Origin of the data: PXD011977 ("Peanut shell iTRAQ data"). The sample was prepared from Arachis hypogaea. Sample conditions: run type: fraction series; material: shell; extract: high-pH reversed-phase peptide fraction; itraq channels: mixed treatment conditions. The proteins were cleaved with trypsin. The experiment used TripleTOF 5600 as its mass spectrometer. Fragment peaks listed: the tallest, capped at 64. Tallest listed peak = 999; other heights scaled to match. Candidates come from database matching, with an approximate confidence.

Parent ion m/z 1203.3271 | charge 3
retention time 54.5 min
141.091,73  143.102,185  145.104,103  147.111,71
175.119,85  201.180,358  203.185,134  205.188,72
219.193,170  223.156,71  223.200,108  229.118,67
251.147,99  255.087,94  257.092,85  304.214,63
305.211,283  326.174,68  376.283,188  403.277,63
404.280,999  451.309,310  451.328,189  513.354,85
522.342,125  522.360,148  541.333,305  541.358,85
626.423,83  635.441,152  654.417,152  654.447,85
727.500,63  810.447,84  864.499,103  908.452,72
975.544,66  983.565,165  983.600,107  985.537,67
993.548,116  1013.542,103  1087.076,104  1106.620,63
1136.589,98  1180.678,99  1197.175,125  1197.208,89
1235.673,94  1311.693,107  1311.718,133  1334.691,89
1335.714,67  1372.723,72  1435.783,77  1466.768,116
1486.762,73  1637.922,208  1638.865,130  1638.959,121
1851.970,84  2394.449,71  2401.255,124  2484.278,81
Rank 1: (+304.21)-VHILTDGRDVLDGSSVGFVETLENDLAK(+304.21) (prob. 99%)
Mods: an iTRAQ 8-plex tag on the N-terminus and an iTRAQ 8-plex tag on K28 | Theoretical neutral mass: 3606.9355 Da | Precursor error: +6.6 ppm | Matched intensity: 53% | Backbone bonds with an ion: 16 of 27 | Source protein: 2,3-bisphosphoglycerate-independent phosphoglycerate mutase (Ahy_A04g018609, A0A445DE35) | Residues: 164-191 | Measured neutral mass: 3606.959 Da | Order not shown by the fragments: L4-D6, G7-D9, V10-D12, G13-G17, N24-D25
Ion assignments:
404.280 → b1+
451.309 → y1+
541.333 → b2+
305.211 → tag ion
376.283 → a1+
983.565 → b6+
635.441 → y3+
654.417 → b3+
522.360 → y2+
1311.718 → b9+
2401.255 → b20+
993.548 → y6+
1087.076 → b18++
864.499 → y5+
1013.542 → b17++
251.147 → internal HI
1136.589 → b19++
513.354 → a2+
1851.970 → b15-H2O+
626.423 → a3+
2484.278 → b21-H2O+
1435.783 → y10+
1372.723 → b23++
223.156 → internal HI-CO
985.537 → y16++
229.118 → internal LD
975.544 → y6-H2O+
1106.620 → y7+